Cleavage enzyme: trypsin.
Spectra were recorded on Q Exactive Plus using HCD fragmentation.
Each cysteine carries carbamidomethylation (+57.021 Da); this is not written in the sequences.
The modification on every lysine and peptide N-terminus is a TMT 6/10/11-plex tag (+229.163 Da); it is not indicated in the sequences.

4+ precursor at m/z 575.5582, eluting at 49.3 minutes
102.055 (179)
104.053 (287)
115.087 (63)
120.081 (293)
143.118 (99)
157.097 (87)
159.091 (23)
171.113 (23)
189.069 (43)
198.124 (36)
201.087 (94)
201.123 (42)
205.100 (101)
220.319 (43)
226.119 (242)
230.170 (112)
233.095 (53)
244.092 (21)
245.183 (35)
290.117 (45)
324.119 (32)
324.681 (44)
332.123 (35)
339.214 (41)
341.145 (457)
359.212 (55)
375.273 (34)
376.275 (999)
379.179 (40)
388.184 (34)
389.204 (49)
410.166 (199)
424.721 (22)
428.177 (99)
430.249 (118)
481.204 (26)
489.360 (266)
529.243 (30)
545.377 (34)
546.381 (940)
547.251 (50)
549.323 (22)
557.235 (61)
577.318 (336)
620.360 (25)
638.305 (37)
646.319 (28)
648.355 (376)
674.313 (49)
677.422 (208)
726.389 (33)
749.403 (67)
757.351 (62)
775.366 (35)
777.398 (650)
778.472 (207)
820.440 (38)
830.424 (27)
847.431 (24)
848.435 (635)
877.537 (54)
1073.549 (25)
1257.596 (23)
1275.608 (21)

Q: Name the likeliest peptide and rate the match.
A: EAFAEAPQDSFVTMGIK (high, 99%)

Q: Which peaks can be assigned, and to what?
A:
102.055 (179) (immonium E)
104.053 (287) (immonium M)
115.087 (63) (n/a)
120.081 (293) (immonium F)
143.118 (99) (int GI-CO)
157.097 (87) (n/a)
159.091 (23) (n/a)
171.113 (23) (int GI)
189.069 (43) (int MG)
198.124 (36) (int PQ-CO)
201.087 (94) (int AE)
201.123 (42) (int VT)
205.100 (101) (int TM-CO)
220.319 (43) (n/a)
226.119 (242) (int PQ)
230.170 (112) (whole tag)
233.095 (53) (int TM)
244.092 (21) (int QD)
245.183 (35) (y2++)
290.117 (45) (int TMG)
324.119 (32) (n/a)
324.681 (44) (n/a)
332.123 (35) (n/a)
339.214 (41) (y4++)
341.145 (457) (int PQD)
359.212 (55) (b1)
375.273 (34) (n/a)
376.275 (999) (y1)
379.179 (40) (n/a)
388.184 (34) (n/a)
389.204 (49) (n/a)
410.166 (199) (n/a)
424.721 (22) (n/a)
428.177 (99) (int PQDS)
430.249 (118) (b2)
481.204 (26) (n/a)
489.360 (266) (y2)
529.243 (30) (n/a)
545.377 (34) (n/a)
546.381 (940) (y3)
547.251 (50) (n/a)
549.323 (22) (a3)
557.235 (61) (n/a)
577.318 (336) (b3)
620.360 (25) (a4)
638.305 (37) (n/a)
646.319 (28) (n/a)
648.355 (376) (b4)
674.313 (49) (int PQDSFV)
677.422 (208) (y4)
726.389 (33) (y11++)
749.403 (67) (a5)
757.351 (62) (n/a)
775.366 (35) (n/a)
777.398 (650) (b5)
778.472 (207) (y5)
820.440 (38) (a6)
830.424 (27) (b6-H2O)
847.431 (24) (n/a)
848.435 (635) (b6)
877.537 (54) (y6)
1073.549 (25) (b8)
1257.596 (23) (b10-H2O)
1275.608 (21) (b10)

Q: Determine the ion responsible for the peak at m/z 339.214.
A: m/z 339.214 is assigned as y4++, that is, the last 4 residues (MGIK), charge 2+.

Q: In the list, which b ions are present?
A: b1, b2, b3, b4, b5, b6, b8 and b10.

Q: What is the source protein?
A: DUF4198 domain-containing protein (DQK91_18590, A0A6P1ZCS2), residues 208 to 224.